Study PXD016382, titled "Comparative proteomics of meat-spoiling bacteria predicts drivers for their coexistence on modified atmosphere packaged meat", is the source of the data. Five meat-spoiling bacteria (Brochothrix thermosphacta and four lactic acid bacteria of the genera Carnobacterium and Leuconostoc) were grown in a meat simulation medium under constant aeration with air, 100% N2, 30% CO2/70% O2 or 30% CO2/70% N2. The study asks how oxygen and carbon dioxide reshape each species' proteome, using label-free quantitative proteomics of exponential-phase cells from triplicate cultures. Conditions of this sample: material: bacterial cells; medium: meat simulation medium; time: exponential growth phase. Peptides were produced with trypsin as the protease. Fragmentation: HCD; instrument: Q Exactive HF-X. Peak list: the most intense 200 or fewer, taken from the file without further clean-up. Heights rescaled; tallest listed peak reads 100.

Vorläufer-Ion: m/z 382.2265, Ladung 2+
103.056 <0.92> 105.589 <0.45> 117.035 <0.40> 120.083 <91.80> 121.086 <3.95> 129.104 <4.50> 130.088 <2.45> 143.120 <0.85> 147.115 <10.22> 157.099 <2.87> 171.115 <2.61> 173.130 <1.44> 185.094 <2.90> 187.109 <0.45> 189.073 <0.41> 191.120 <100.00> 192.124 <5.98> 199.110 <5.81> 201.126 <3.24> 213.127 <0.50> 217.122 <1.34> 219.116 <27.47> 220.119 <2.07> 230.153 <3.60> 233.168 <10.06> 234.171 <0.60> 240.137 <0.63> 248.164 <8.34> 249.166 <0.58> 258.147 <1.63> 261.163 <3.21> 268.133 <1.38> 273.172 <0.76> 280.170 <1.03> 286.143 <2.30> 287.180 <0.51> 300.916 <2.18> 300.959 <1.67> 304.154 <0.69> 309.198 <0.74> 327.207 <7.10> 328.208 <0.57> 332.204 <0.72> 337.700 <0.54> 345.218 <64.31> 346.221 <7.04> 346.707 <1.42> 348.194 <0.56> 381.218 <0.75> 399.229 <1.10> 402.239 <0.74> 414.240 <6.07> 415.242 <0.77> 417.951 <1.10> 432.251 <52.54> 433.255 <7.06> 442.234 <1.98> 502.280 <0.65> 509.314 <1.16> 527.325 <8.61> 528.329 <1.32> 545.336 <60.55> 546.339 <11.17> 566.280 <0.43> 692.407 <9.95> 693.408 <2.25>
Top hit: AFISPTK, 0.99
Modified residues: none; Elemental formula: C36H58N8O10; Monoisotopic mass: 762.4276 Da; Precursor mass error: +14.2 ppm; Share of listed intensity explained: 96%; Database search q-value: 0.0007
Fragment matches: y1 = 147.115; y2 = 248.164; y3 = 345.218; y4 = 432.251; y5 = 545.336; y5²⁺ = 273.172; y6 = 692.407; y6²⁺ = 346.707; b2 = 219.116; b3 = 332.204; y1-H2O = 129.104; y1-NH3 = 130.088; y2-H2O = 230.153; y3-H2O = 327.207; y4-H2O = 414.240; y5-H2O = 527.325; y6-H2O²⁺ = 337.700; a2 = 191.120; internal-SP-CO = 157.099; internal-PT-CO = 171.115; internal-IS-CO = 173.130; internal-SP = 185.094; internal-PT = 199.110; internal-IS = 201.126; internal-FI-CO = 233.168; internal-FI = 261.163; internal-SPT-H2O = 268.133; internal-SPT = 286.143; internal-FIS = 348.194; internal-ISPT = 399.229; Imm-F = 120.083; Imm-F M+1 = 121.086; a2 M+1 = 192.124; b2 M+1 = 220.119; internal-FI-CO M+1 = 234.171; y2 M+1 = 249.166; y3-H2O M+1 = 328.208; y3 M+1 = 346.221; y4-H2O M+1 = 415.242; y4 M+1 = 433.255; y5-H2O M+1 = 528.329; y5 M+1 = 546.339; y6 M+1 = 693.408